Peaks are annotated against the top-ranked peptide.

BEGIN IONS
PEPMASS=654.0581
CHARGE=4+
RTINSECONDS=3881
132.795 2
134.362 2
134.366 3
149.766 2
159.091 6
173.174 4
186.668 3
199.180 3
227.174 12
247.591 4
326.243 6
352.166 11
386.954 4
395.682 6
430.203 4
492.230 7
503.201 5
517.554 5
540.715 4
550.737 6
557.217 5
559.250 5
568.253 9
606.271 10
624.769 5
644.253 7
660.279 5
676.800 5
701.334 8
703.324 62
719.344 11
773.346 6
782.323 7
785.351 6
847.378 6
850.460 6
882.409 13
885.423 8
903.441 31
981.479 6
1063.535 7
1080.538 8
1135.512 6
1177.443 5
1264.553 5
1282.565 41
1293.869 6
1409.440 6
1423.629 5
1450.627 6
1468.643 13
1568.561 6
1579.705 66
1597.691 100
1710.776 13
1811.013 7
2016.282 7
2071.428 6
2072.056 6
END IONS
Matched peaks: 492.230 y4, 606.271 y5 +N, 703.324 y6 +P, 352.166 y6++, 395.682 y7++ +S, 903.441 y8 +L, 1135.512 b11, 568.253 b11++, 1282.565 b12 +F, 1468.643 b13 +W, 1597.691 b14 +E, 1710.776 b15 +I, 885.423 y8-H2O, 503.201 b10-NH3++, 559.250 b11-H2O++, 1264.553 b12-H2O, 1450.627 b13-H2O, 847.378 b15-NH3++, 199.180 internal-IL-CO, 227.174 internal-IL, 557.217 internal-PNSEE, 159.091 immonium W
Interpretation: NNGGGHFNHSLFWEILSPNSEEK - probable
Mods: none
Molecular formula: C116H165N33O37
Monoisotopic mass: 2612.2044 Da
Error: -0.4 ppm
Intensity explained: 58%
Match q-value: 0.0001
Organism: Staphylococcus aureus
Precursor neutral mass: 2612.203 Da

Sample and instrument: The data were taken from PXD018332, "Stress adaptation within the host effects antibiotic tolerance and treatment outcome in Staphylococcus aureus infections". The material is from Staphylococcus aureus. Recorded for this sample: extract: insoluble protein fraction, trypsin digest. The enzyme used for digestion was trypsin. Instrument: Q Exactive.